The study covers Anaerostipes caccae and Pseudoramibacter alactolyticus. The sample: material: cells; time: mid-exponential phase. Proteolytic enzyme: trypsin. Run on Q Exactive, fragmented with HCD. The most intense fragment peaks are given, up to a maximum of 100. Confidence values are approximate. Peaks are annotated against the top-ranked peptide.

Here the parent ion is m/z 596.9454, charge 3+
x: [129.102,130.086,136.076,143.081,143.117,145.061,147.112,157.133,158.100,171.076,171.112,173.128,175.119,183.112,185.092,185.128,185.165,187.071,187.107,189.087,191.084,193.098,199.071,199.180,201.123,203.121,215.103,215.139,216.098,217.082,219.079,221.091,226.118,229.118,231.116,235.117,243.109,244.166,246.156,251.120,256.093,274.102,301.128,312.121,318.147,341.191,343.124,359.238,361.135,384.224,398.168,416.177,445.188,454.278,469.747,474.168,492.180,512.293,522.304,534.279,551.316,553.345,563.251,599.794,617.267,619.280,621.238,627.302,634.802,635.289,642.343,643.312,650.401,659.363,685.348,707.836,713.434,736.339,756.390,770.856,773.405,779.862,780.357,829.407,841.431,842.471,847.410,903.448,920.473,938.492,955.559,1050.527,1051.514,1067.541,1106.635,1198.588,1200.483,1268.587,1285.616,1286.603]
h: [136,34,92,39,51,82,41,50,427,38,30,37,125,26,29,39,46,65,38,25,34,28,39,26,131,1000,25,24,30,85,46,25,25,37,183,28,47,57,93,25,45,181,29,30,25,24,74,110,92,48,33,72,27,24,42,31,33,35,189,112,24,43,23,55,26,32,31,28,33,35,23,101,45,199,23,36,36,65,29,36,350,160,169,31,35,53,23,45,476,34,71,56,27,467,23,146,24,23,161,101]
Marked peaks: [(136.08, "Imm-Y"), (145.06, "internal-SG"), (157.13, "internal-IA-28"), (175.12, "y1"), (185.13, "internal-IA"), (187.07, "internal-GE"), (187.11, "internal-VS"), (189.09, "internal-ES-28"), (191.08, "internal-SM-28"), (199.07, "internal-ES-18"), (203.12, "a2"), (217.08, "internal-ES"), (219.08, "internal-SM"), (231.12, "b2"), (246.16, "y2"), (256.09, "internal-SGE-18"), (274.10, "internal-SGE"), (301.13, "internal-HY"), (318.15, "b3"), (359.24, "y3"), (361.14, "internal-SGES"), (522.30, "y4"), (534.28, "y8^2+"), (599.79, "y9^2+"), (634.80, "y10-17^2+"), (642.34, "y5-17"), (643.31, "y10^2+"), (659.36, "y5"), (707.84, "y11^2+"), (736.34, "y12^2+"), (770.86, "y13-18^2+"), (773.41, "y6"), (779.86, "y13^2+"), (780.36, "y13^2+ isotope"), (903.45, "y7-17"), (920.47, "y7"), (1067.54, "y8"), (1198.59, "y9"), (1268.59, "y10-17"), (1285.62, "y10")]
ID: MVSGESMFFNHYIAR
Match confidence: 99%
Not ruled out: none
Modified residues: none | Monoisotopic mass: 1787.8123 Da | Precursor error: +1.1 ppm | Explained intensity: 66% | Source protein: TIGR00266 family protein (HMP0721_0208, E6MDX5) | Position in protein: 53-67 | Neutral mass: 1787.814 Da | Residues whose order the peaks leave open: M1-V2